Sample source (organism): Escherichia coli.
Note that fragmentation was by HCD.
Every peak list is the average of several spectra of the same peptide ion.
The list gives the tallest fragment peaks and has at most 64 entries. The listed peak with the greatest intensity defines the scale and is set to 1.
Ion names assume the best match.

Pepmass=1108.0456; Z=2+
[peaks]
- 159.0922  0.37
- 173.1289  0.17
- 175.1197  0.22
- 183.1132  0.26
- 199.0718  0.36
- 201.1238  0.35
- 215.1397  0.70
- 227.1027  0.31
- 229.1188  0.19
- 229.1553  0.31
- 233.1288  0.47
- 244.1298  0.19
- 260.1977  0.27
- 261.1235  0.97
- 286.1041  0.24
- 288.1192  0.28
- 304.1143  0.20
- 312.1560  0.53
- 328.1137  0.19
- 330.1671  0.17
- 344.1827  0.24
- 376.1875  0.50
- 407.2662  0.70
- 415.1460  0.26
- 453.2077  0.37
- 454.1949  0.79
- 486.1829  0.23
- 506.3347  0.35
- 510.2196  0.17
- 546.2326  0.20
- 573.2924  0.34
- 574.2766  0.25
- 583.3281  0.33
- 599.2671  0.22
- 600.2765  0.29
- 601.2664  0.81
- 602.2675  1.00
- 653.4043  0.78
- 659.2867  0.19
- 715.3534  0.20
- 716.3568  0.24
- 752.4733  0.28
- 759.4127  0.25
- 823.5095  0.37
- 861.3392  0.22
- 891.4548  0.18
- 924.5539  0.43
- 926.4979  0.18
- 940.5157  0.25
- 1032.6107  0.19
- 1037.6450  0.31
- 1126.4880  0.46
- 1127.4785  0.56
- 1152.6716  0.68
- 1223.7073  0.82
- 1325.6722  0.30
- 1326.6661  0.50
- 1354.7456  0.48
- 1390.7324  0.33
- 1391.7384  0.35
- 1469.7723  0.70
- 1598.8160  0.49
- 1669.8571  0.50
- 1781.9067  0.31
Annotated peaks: 260.1977 is y2 +LK; 407.2662 is y3 +F; 506.3347 is y4 +V; 653.4043 is y5 +F; 752.4733 is y6 +V; 823.5095 is y7 +A; 924.5539 is y8 +T; 1037.6450 is y9 +L; 1152.6716 is y10 +D; 1223.7073 is y11 +A; 1354.7456 is y12 +M; 1469.7723 is y13 +D; 1598.8160 is y14 +E; 1669.8571 is y15 +A; 201.1238 is b2 +LS; 330.1671 is b3 +E; 183.1132 is b2-H2O; 312.1560 is b3-H2O; 599.2671 is b6-H2O; 173.1289 is a2; 215.1397 is LT internal; 229.1188 is DL internal; 286.1041 is SES-H2O internal; 288.1192 is SEA internal; 304.1143 is SES internal
Putative IDs:
1) LSESEAEDMADLTAVFVFLK (prob. 0.99)
Molecular formula: C99H155N21O34S; Calculated mass: 2214.0766 Da; Share of listed intensity explained: 43%; Cleavages seen: 16 of 19; Source protein: Uncharacterized protein YacC (yacC, P0AA95); Position in protein: 23-42; Order not shown by the fragments: L1-S2, S4-E5, L19-K20